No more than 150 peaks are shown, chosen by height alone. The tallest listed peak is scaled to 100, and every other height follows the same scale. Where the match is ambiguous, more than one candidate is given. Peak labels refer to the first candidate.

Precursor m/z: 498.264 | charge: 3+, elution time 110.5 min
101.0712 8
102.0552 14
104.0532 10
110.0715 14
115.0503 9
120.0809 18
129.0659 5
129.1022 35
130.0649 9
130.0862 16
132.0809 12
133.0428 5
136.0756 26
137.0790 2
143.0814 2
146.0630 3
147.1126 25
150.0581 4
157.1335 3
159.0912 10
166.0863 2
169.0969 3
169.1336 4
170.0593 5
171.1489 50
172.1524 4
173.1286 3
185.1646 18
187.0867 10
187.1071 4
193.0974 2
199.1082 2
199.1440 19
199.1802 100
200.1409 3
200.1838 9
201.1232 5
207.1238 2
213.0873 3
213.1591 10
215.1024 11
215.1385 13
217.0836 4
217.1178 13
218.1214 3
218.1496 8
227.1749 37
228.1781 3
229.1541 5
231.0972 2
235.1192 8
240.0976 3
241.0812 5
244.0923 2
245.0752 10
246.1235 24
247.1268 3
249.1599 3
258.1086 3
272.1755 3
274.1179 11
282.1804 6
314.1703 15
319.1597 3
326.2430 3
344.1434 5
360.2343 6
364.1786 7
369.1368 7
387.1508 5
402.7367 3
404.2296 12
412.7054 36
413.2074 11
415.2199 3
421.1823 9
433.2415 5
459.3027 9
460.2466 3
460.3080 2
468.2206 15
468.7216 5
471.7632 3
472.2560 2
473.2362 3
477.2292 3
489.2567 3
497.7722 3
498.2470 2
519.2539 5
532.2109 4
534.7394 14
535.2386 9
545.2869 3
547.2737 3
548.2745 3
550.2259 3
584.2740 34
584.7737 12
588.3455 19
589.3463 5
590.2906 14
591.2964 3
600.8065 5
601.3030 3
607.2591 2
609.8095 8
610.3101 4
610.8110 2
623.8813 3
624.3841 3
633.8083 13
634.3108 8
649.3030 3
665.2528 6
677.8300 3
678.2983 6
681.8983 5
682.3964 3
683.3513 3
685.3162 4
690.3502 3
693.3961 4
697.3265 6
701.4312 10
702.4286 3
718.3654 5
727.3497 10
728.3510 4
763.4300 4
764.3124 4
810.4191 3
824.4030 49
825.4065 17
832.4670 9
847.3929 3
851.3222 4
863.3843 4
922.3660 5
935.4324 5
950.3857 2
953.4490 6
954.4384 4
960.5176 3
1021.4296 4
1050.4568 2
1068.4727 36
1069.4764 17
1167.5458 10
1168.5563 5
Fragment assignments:
| m/z | ion |
|---|---|
| 147.1126 | y1 |
| 218.1496 | y2 |
| 404.2296 | y3 |
| 519.2539 | y4 |
| 590.2906 | y5 |
| 727.3497 | y6 |
| 364.1786 | y6^2 |
| 824.4030 | y7 |
| 412.7054 | y7^2 |
| 953.4490 | y8 |
| 477.2292 | y8^2 |
| 1068.4727 | y9 |
| 534.7394 | y9^2 |
| 1167.5458 | y10 |
| 584.2740 | y10^2 |
| 633.8083 | y11^2 |
| 690.3502 | y12^2 |
| 227.1749 | b2 |
| 326.2430 | b3 |
| 545.2869 | b10^2 |
| 129.1022 | y1-H2O |
| 130.0862 | y1-NH3 |
| 200.1409 | y2-H2O |
| 201.1232 | y2-NH3 |
| 935.4324 | y8-H2O |
| 468.2206 | y8-H2O^2 |
| 1050.4568 | y9-H2O |
| 199.1802 | a2 |
| 171.1489 | int(VV-CO) |
| 185.1646 | int(LV-CO) |
| 187.1071 | int(VD-CO) |
| 199.1440 | int(VV) |
| 207.1238 | int(PH-CO) |
| 213.1591 | int(LV) |
| 215.1024 | int(VD) |
| 217.0836 | int(DE-CO) |
| 235.1192 | int(PH) |
| 245.0752 | int(DE) |
| 314.1703 | int(VVD) |
| 344.1434 | int(VDE) |
| 421.1823 | int(PHAD) |
| 607.2591 | int(PHADW) |
| 678.2983 | int(PHADWA) |
| 102.0552 | imm E |
| 110.0715 | imm H |
| 159.0912 | imm W |
| 172.1524 | int(VV-CO) isotope |
| 200.1838 | a2 isotope |
| 228.1781 | b2 isotope |
| 413.2074 | y7^2 isotope |
| 468.7216 | y8-H2O^2 isotope |
| 535.2386 | y9^2 isotope |
| 584.7737 | y10^2 isotope |
| 591.2964 | y5 isotope |
| 634.3108 | y11^2 isotope |
| 728.3510 | y6 isotope |
| 825.4065 | y7 isotope |
| 1069.4764 | y9 isotope |
| 1168.5563 | y10 isotope |
Candidates:
1) LLVVDEPHADWAK 99%
Monoisotopic mass: 1491.7722 Da
Matched intensity: 63%
Source protein: Synapsin-2 (SYN2, Q92777)
Residues: 116-128
Taxon: Homo sapiens

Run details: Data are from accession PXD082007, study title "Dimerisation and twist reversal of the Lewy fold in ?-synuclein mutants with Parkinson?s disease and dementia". Species sampled: Homo sapiens. Experimental condition: material: brain; extract: sarkosyl-insoluble fraction; method: label-free LC-MS/MS, Q Exactive Plus. Proteins were digested with trypsin. Ion dissociation was performed by HCD.